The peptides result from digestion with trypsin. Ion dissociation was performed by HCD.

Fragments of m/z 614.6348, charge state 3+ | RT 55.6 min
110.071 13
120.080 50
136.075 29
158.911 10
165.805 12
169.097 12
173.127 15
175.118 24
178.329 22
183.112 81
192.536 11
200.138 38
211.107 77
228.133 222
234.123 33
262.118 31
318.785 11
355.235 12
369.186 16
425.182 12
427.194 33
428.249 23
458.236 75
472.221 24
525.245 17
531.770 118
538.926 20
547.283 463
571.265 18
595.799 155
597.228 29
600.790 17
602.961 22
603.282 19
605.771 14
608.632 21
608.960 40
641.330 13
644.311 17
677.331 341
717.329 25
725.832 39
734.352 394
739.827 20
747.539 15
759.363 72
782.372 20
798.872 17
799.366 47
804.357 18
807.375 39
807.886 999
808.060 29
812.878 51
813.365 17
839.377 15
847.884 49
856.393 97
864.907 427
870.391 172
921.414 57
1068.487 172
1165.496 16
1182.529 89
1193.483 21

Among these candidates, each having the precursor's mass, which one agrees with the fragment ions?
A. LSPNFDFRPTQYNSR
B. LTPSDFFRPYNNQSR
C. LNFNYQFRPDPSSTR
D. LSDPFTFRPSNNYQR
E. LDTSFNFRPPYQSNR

Candidate C. Count of matched b and y ions: 2 for A, 2 for B, 11 for C, 2 for D and 2 for E.

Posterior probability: 99%
Explained peaks: 807.886 y13++ | 547.283 y5 | 864.907 y14++ | 734.352 y12++ | 677.331 y11++ | 228.133 b2 | 595.799 y10++ | 531.770 y9++ | 856.393 y14-NH3++ | 211.107 b2-NH3 | 458.236 y8++ | 759.363 y7 | 120.080 F immonium | 799.366 y13-NH3++ | 608.960 precursor-NH3+++ | 725.832 y12-NH3++ | 200.138 a2 | 234.123 internal NF-CO | 262.118 internal NF | 136.075 Y immonium | 472.221 b4-NH3 | 175.118 y1 | 608.632 precursor-H2O+++ | 538.926 y13+++ | 369.186 internal RPD | 425.182 internal FNY